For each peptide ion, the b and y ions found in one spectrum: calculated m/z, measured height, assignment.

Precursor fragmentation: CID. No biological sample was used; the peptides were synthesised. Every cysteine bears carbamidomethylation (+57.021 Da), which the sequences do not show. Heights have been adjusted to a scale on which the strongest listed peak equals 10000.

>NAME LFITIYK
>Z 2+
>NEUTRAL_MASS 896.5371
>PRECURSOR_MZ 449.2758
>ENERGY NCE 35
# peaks
147.113 69 "y1+"
261.160 3298 "b2+"
310.176 230 "y2+"
319.200 56 "y5++"
374.244 379 "b3+"
392.734 62 "y6++"
423.260 214 "y3+"
475.292 111 "b4+"
524.308 1525 "y4+"
588.376 57 "b5+"
637.392 10000 "y5+"
751.439 73 "b6+"
784.460 1028 "y6+"

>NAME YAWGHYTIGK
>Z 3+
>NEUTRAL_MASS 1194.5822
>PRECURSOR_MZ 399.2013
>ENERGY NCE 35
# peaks
147.113 91 "y1+"
159.113 134 "y3++"
204.134 63 "y2+"
235.108 1364 "b2+"
291.168 57 "y5++"
308.137 163 "b5++"
317.218 68 "y3+"
359.698 462 "y6++"
388.208 1216 "y7++"
389.669 316 "b6++"
418.266 116 "y4+"
421.187 69 "b3+"
440.193 28 "b7++"
478.208 42 "b4+"
481.248 10000 "y8++"
496.735 22 "b8++"
516.767 3042 "y9++"
525.246 42 "b9++"
581.329 205 "y5+"
615.267 35 "b5+"
718.388 37 "y6+"
775.410 79 "y7+"
879.378 12 "b7+"

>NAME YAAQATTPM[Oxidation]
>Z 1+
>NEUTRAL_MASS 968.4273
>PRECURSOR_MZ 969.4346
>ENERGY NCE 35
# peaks
306.145 158 "b3+"
364.154 621 "y3+"
434.203 437 "b4+"
465.201 363 "y4+"
505.241 1002 "b5+"
536.238 460 "y5+"
606.288 791 "b6+"
664.297 611 "y6+"
707.336 10000 "b7+"
735.334 444 "y7+"
804.389 297 "b8+"
806.371 11 "y8+"

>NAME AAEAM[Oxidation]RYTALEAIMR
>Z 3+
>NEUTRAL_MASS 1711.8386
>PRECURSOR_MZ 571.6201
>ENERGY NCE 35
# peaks
175.119 504 "y1+"
210.125 34 "y3++"
245.644 60 "y4++"
272.124 500 "b3+"
306.159 1998 "y2+"
310.165 256 "y5++"
323.652 145 "b6++"
343.161 300 "b4+"
366.707 1643 "y6++"
402.226 820 "y7++"
405.184 946 "b7++"
419.243 4023 "y3+"
452.750 233 "y8++"
455.708 3074 "b8++"
490.197 8184 "b5+"
490.281 8184 "y4+"
491.227 8232 "b9++"
534.281 4824 "y9++"
547.769 5361 "b10++"
612.290 6201 "b11++"
612.332 6201 "y10++"
619.323 10000 "y5+"
646.298 398 "b6+"
647.808 3938 "b12++"
685.850 2323 "y11++"
704.350 2998 "b13++"
721.368 4966 "y12++"
732.407 4434 "y6+"
769.871 1001 "b14++"
785.889 9775 "y13++"
803.444 3625 "y7+"
809.361 746 "b7+"
821.408 786 "y14++"
904.492 1104 "y8+"
910.409 971 "b8+"
981.446 2207 "b9+"
1067.555 53 "y9+"
1094.530 454 "b10+"
1223.573 7 "b11+"
1223.656 7 "y10+"
1294.610 43 "b12+"

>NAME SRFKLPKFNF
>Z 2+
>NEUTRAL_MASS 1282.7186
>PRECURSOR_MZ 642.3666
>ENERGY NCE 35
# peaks
244.140 486 "b2+"
280.129 318 "y2+"
365.224 291 "b6++"
383.218 89 "y6++"
391.209 298 "b3+"
427.198 459 "y3+"
429.271 1011 "b7++"
447.266 48 "y7++"
502.806 2764 "b8++"
519.304 1180 "b4+"
555.293 638 "y4+"
559.827 10000 "b9++"
632.388 6421 "b5+"
652.345 2017 "y5+"
729.441 276 "b6+"
765.429 493 "y6+"
857.536 1859 "b7+"
893.524 324 "y7+"
1004.604 779 "b8+"
1040.593 360 "y8+"
1118.647 271 "b9+"
1196.694 26 "y9+"

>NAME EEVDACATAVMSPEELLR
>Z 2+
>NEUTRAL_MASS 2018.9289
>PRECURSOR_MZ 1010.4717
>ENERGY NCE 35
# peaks
288.203 47 "y2+"
358.161 255 "b3+"
401.287 90 "y3+"
473.188 224 "b4+"
530.330 323 "y4+"
537.287 47 "y9++"
544.225 329 "b5+"
572.805 396 "y10++"
623.329 38 "y11++"
704.256 643 "b6+"
756.425 4768 "y6+"
774.381 333 "y14++"
775.293 740 "b7+"
843.457 10000 "y7+"
876.340 1068 "b8+"
881.429 1024 "y16++"
947.378 2524 "b9+"
974.498 8037 "y8+"
1046.446 2502 "b10+"
1073.566 6284 "y9+"
1144.603 2272 "y10+"
1177.486 3232 "b11+"
1245.651 2400 "y11+"
1264.518 2023 "b12+"
1316.688 1469 "y12+"
1361.571 243 "b13+"
1476.719 1410 "y13+"
1547.756 216 "y14+"
1619.656 31 "b15+"
1662.783 396 "y15+"
1732.740 183 "b16+"
1761.851 119 "y16+"
1845.824 417 "b17+"

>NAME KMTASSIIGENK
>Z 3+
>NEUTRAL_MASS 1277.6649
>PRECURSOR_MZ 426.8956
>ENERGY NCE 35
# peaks
131.081 12 "y2++"
147.113 132 "y1+"
181.099 28 "b3++"
216.617 60 "b4++"
224.114 105 "y4++"
260.133 157 "b5++"
260.143 157 "b2+"
261.156 368 "y2+"
280.656 3708 "y5++"
303.649 125 "b6++"
337.198 1010 "y6++"
360.191 2649 "b7++"
361.190 576 "b3+"
380.714 205 "y7++"
390.198 900 "y3+"
416.733 10000 "b8++"
432.228 100 "b4+"
445.244 789 "b9++"
447.220 9111 "y4+"
459.748 83 "y9++"
509.766 281 "b10++"
510.272 257 "y10++"
519.260 568 "b5+"
560.304 5093 "y5+"
566.787 217 "b11++"
575.792 367 "y11++"
606.292 1276 "b6+"
673.388 108 "y6+"
719.376 4072 "b7+"
760.420 14 "y7+"
832.460 69 "b8+"
847.452 4 "y8+"
889.481 4 "b9+"
1018.524 4 "b10+"

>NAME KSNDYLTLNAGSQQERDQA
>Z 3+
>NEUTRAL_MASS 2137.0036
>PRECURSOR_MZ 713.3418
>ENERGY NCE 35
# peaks
216.134 22 "b2+"
218.114 179 "y2+"
245.124 194 "y4++"
330.177 346 "b3+"
333.140 919 "y3+"
361.179 207 "b6++"
373.675 431 "y6++"
411.703 108 "b7++"
437.704 623 "y7++"
445.204 890 "b4+"
468.245 466 "b8++"
481.220 501 "y8++"
489.242 2897 "y4+"
509.731 1080 "y9++"
525.267 1530 "b9++"
545.250 933 "y10++"
560.785 6140 "b10++"
589.296 1555 "b11++"
602.271 3043 "y11++"
608.267 1174 "b5+"
618.284 3341 "y5+"
632.812 2140 "b12++"
658.813 840 "y12++"
696.841 5388 "b13++"
721.352 1173 "b6+"
746.343 2161 "y6+"
760.871 5124 "b14++"
765.879 401 "y14++"
822.399 1539 "b7+"
825.392 7415 "b15++"
847.411 546 "y15++"
874.401 1141 "y7+"
903.442 10000 "b16++"
904.924 6508 "y16++"
935.483 1527 "b8+"
960.956 6353 "b17++"
961.433 6353 "y8+"
961.946 4151 "y17++"
1005.462 810 "y18++"
1018.455 1433 "y9+"
1024.985 1110 "b18++"
1049.526 1078 "b9+"
1089.492 427 "y10+"
1120.563 1212 "b10+"
1177.585 493 "b11+"
1203.535 534 "y11+"
1264.617 206 "b12+"
1316.619 36 "y12+"
1392.675 210 "b13+"
1417.667 38 "y13+"

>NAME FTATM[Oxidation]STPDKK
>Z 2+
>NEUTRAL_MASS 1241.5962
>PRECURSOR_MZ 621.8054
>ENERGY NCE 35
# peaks
249.123 1874 "b2+"
275.208 8408 "y2+"
320.160 319 "b3+"
338.187 38 "y6++"
390.235 359 "y3+"
411.705 320 "y7++"
421.208 1090 "b4+"
462.229 1639 "y8++"
487.287 7539 "y4+"
497.747 10000 "y9++"
548.271 3679 "y10++"
548.753 2358 "b10++"
568.244 2063 "b5+"
588.335 2205 "y5+"
655.276 339 "b6+"
675.367 4963 "y6+"
756.323 1990 "b7+"
822.403 4333 "y7+"
853.376 196 "b8+"
923.450 4424 "y8+"
968.403 7856 "b9+"
994.487 5278 "y9+"
1095.535 387 "y10+"
1096.498 2036 "b10+"

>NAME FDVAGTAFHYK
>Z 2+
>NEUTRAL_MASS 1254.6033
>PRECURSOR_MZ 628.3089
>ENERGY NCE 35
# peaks
263.103 2141 "b2+"
310.176 1550 "y2+"
362.171 3291 "b3+"
383.698 31 "y6++"
412.208 494 "y7++"
433.208 1685 "b4+"
447.235 1257 "y3+"
447.727 1257 "y8++"
490.230 446 "b5+"
497.261 9302 "y9++"
554.775 1188 "y10++"
555.256 192 "b10++"
591.277 409 "b6+"
594.303 2338 "y4+"
662.314 334 "b7+"
665.341 2815 "y5+"
766.388 2194 "y6+"
809.383 177 "b8+"
823.410 10000 "y7+"
894.447 9004 "y8+"
946.442 2203 "b9+"
993.515 1927 "y9+"
1108.542 274 "y10+"
1109.505 1213 "b10+"

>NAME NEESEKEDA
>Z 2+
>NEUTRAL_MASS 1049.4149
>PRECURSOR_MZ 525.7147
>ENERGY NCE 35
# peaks
205.082 938 "y2+"
244.093 4214 "b2+"
296.135 97 "y5++"
334.124 232 "y3+"
359.156 79 "b6++"
373.135 3069 "b3+"
404.172 253 "y7++"
423.677 276 "b7++"
460.167 1328 "b4+"
462.219 2266 "y4+"
468.693 692 "y8++"
481.191 10000 "b8++"
589.210 984 "b5+"
591.262 1635 "y5+"
678.294 6377 "y6+"
717.305 786 "b6+"
807.337 9209 "y7+"
846.348 2435 "b7+"
936.379 152 "y8+"
961.375 773 "b8+"

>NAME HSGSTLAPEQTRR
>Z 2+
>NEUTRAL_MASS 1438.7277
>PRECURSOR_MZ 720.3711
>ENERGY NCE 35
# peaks
225.098 2202 "b2+"
331.220 315 "y2+"
369.152 1183 "b4+"
376.190 112 "b8++"
429.233 174 "y7++"
432.268 387 "y3+"
470.199 1059 "b5+"
485.775 267 "y8++"
536.299 355 "y9++"
555.265 1805 "b11++"
560.326 6260 "y4+"
579.815 1429 "y10++"
583.283 2551 "b6+"
608.326 6558 "y11++"
633.315 3262 "b12++"
651.842 5752 "y12++"
654.321 10000 "b7+"
689.369 7456 "y5+"
751.373 847 "b8+"
786.422 6123 "y6+"
857.459 3420 "y7+"
880.416 5474 "b9+"
970.543 876 "y8+"
1008.474 446 "b10+"
1071.591 451 "y9+"
1109.522 603 "b11+"
1158.623 323 "y10+"
1215.644 660 "y11+"
1265.623 8184 "b12+"
1302.676 121 "y12+"

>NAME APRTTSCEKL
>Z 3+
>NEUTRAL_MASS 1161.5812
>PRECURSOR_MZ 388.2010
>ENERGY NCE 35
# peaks
132.102 918 "y1+"
163.103 24 "b3++"
169.097 505 "b2+"
195.123 131 "y3++"
260.197 625 "y2+"
264.150 1595 "b5++"
275.139 2393 "y4++"
307.666 3930 "b6++"
318.655 3108 "y5++"
325.198 666 "b3+"
387.682 311 "b7++"
389.239 159 "y3+"
419.702 212 "y7++"
426.246 556 "b4+"
452.203 823 "b8++"
497.753 6177 "y8++"
516.251 2935 "b9++"
527.294 2074 "b5+"
546.279 10000 "y9++"
549.270 6496 "y4+"
614.326 1065 "b6+"
636.302 2353 "y5+"
737.350 46 "y6+"
774.356 180 "b7+"
838.398 40 "y7+"
903.399 452 "b8+"